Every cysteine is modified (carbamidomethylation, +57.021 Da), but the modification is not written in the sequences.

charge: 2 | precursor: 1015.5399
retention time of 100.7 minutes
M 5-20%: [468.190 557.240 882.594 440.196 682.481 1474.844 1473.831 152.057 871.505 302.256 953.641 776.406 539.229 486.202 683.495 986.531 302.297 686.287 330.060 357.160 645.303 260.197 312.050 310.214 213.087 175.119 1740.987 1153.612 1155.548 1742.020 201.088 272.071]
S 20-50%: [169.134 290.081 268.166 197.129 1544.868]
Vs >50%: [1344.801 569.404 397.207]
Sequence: ECPVAEPYMASLLPIVLK, probability 0.99
Modifications: only the fixed ones | Chemical formula: C93H152N20O26S2 | Calculated monoisotopic mass: 2029.0628 Da | Error: +1.2 ppm | Bonds covered: 9 of 17 | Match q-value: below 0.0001 | Source protein: Elongation factor 3 (Esi_0003_0273, D7FW62) | Location: 76-93 | Protein's organism: Ectocarpus siliculosus | Precursor neutral mass: 2029.065 Da
Ion assignments: 169.13: int PV-CO, 197.13: int PV, 201.09: int AE, 260.20: y2, 268.17: int PVA, 272.07: b2-H2O, 290.08: b2, 310.21: int PIV, 357.16: int CPV, 397.21: int PVAE, 468.19: b4-H2O, 486.20: b4, 539.23: b5-H2O, 557.24: b5, 569.40: y5, 682.48: y6, 686.29: b6, 882.59: y8, 953.64: y9, 1344.80: y12, 1473.83: y13, 1474.84: y13 iso1, 1544.87: y14, 1740.99: y16

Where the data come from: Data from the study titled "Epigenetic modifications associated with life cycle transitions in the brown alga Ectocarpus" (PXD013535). This sample is of Ectocarpus siliculosus origin. Conditions of this sample: strain: Ec32; material: histones from isolated nuclei; extract: acid-extracted histones, SDS-PAGE gel band, protease digest. Proteolytic enzyme: trypsin. Mass spectrometer Q Exactive HF-X, fragmentation HCD.